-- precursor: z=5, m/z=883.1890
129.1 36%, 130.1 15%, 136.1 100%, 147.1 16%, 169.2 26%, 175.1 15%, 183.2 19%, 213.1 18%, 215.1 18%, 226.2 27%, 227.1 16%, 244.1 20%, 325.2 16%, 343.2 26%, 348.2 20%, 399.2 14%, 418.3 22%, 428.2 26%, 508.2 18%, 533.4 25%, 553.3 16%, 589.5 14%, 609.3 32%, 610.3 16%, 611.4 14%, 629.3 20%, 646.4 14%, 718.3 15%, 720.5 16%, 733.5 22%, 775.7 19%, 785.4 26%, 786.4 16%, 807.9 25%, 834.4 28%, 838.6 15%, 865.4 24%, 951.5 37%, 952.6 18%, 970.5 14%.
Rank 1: unassigned

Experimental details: Organism(s): Mus musculus. Instrument for these spectra: Orbitrap Fusion Lumos. Expect fragment mass errors of up to 0.5 m/z.